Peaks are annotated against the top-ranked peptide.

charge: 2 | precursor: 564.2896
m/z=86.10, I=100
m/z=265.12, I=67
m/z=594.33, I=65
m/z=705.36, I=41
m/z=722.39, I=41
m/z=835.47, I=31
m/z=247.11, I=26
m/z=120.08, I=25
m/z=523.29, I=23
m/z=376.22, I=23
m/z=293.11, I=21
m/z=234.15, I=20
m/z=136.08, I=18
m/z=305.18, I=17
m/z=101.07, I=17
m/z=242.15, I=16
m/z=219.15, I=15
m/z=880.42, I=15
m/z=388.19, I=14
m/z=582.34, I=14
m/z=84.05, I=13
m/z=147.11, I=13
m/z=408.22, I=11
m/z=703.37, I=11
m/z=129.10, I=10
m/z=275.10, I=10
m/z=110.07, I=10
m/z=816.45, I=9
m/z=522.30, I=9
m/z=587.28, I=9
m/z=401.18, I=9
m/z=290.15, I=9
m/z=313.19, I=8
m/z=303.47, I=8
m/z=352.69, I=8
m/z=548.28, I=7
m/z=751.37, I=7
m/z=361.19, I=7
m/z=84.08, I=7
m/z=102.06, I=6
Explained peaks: 86.10 (immonium L/I) | 265.12 (a(2)+) | 594.33 (y(6)+) | 705.36 (y(7)-NH3+) | 722.39 (y(7)+) | 835.47 (y(8)+) | 120.08 (immonium F) | 523.29 (y(5)+) | 376.22 (y(4)+) | 293.11 (b(2)+) | 234.15 (y(2)+) | 136.08 (immonium Y) | 305.18 (y(3)+) | 101.07 (immonium Q) | 242.15 (internal-LQ) | 388.19 (b(3)-H2O+) | 84.05 (immonium E-H2O) | 147.11 (y(1)+) | 129.10 (y(1)-H2O+) | 275.10 (b(2)-H2O+) | 587.28 (b(5)-H2O+) | 290.15 (internal-AFA) | 313.19 (internal-LQA) | 352.69 (y(7)-H2O++) | 361.19 (internal-AFAA) | 84.08 (immonium K-NH3) | 102.06 (a(1)+)
Interpretation: EYLQAFAASK
Reliability: secure
Modifications: none | Mass error: -1.1 ppm | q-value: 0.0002 | Protein's organism: Drosophila melanogaster

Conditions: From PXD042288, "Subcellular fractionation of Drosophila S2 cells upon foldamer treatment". The specimen is from Drosophila melanogaster. The study examines how synthetic foldamers that mimic double-stranded DNA affect the chromatin-bound proteome, with a focus on interference with the origin recognition complex. Drosophila cells were grown with 10 µM foldamer or without foldamer for 48 h, then separated into subcellular fractions for proteomic comparison. Conditions of this sample: material: cultured cells; medium: Schneider's Drosophila medium; time: 48 h. The digesting enzyme was trypsin. Instrument and fragmentation method: Q Exactive HF, HCD.